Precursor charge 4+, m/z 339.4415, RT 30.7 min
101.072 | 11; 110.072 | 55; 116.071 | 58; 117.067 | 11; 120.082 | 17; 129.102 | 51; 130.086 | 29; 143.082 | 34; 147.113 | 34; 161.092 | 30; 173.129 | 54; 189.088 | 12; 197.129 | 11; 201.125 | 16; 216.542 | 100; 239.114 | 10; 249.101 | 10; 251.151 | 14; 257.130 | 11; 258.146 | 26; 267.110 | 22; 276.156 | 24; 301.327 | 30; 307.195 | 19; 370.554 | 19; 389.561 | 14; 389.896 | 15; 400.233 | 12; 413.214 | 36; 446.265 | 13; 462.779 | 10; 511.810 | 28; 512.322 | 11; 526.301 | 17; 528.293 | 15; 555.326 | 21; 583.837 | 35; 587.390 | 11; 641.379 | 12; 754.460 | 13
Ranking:
1. STGSVRQLLHEK (firm)
Formula: C57H99N19O19 | Calculated mass: 1353.7365 Da | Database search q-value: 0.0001 | Neutral mass: 1353.737 Da
Peaks accounted for:
imm. H: 110.072
y1-H2O: 129.102
y3: 413.214
y10++: 583.837
y1: 147.113
a2: 161.092
y1-NH3: 130.086
y8++: 511.810
y2-H2O: 258.146
y2: 276.156
y9++: 555.326
y9+++: 370.554
y4: 526.301
y10+++ iso1: 389.896
y10+++: 389.561
int GSVR: 400.233
b2: 189.088
imm. Q: 101.072

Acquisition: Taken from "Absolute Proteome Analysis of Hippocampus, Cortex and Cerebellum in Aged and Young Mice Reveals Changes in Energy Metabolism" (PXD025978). The sample is from Mus musculus. Sample details: strain: C57BL/10J; extract: SDS lysate, MED FASP LysC and trypsin digest. For digestion, trypsin was used. These are HCD spectra acquired on Q Exactive HF.